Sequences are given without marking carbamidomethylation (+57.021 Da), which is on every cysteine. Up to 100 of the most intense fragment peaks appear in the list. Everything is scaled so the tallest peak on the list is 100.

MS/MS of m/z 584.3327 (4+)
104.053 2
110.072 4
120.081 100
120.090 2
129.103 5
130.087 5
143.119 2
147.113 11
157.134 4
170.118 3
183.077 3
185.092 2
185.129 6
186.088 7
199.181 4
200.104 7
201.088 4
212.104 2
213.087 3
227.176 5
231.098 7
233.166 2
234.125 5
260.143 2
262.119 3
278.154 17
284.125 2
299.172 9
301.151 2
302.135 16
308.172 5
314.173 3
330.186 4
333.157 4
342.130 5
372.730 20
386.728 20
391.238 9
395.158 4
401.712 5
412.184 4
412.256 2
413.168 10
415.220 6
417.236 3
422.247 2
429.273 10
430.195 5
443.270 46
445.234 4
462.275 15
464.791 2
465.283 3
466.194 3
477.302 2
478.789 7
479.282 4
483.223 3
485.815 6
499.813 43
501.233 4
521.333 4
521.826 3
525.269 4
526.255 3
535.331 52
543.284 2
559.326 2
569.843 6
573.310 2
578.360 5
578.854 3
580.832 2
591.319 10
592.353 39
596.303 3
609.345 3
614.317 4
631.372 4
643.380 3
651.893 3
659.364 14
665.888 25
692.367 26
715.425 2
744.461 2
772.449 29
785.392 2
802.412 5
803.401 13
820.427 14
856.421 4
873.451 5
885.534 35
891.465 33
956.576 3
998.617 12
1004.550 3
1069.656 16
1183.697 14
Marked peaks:
m/z 147.113: y1 +K
m/z 278.154: y2 +M
m/z 391.238: y3 +L
m/z 462.275: y4 +A
m/z 591.319: y5 +E
m/z 692.367: y6 +T
m/z 820.427: y7 +Q
m/z 891.465: y8 +A
m/z 1004.550: y9 +L
m/z 308.172: b3 +GLH
m/z 445.234: b4 +H
m/z 659.364: b5 +K[+86.0368]
m/z 330.186: b5 2+
m/z 772.449: b6 +I
m/z 386.728: b6 2+
m/z 885.534: b7 +L
m/z 443.270: b7 2+
m/z 998.617: b8 +L
m/z 499.813: b8 2+
m/z 1069.656: b9 +A
m/z 535.331: b9 2+
m/z 1183.697: b10 +N
m/z 592.353: b10 2+
m/z 665.888: b11 2+ +F
m/z 129.103: y1-H2O
m/z 130.087: y1-NH3
m/z 260.143: y2-H2O
m/z 573.310: y5-H2O
m/z 802.412: y7-H2O
m/z 803.401: y7-NH3
m/z 401.712: y7-H2O 2+
m/z 873.451: y8-H2O
m/z 143.119: a2
m/z 417.236: a4
m/z 631.372: a5
m/z 157.134: LA-CO internal
m/z 183.077: EA-H2O internal
m/z 185.129: LA internal
m/z 186.088: AN internal
m/z 199.181: IL-CO internal
m/z 200.104: AQ internal
m/z 201.088: EA internal
m/z 213.087: TE-H2O internal
m/z 227.176: IL internal
m/z 231.098: TE internal
m/z 234.125: NF-CO internal
m/z 262.119: NF internal
m/z 284.125: TEA-H2O internal
m/z 299.172: LAN internal
m/z 301.151: AQT internal
m/z 302.135: TEA internal
m/z 314.173: EAL internal
m/z 333.157: ANF internal
m/z 412.256: LLAN internal
m/z 415.220: TEAL internal
m/z 430.195: AQTE internal
m/z 465.283: HK[+86.0368]I internal
m/z 104.053: immonium M
m/z 110.072: immonium H
m/z 120.081: immonium F
Rank 1: GLHHK[+86.0368]ILLANFLAQTEALMK, probability 90%
Elemental formula: C107H176N28O28S
Monoisotopic mass: 2333.2930 Da
Matched intensity: 83%
Measured neutral mass: 2333.302 Da
Stretches of unproven order: G1-H3

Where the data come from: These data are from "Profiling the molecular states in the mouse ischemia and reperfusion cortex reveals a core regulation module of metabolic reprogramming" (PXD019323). The sample derives from Mus musculus. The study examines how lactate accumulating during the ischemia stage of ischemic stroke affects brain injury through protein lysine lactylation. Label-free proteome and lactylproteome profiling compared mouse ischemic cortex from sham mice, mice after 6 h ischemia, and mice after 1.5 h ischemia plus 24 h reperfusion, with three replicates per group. Cleaved with trypsin. Precursors were fragmented using HCD; instrument: Q Exactive Plus.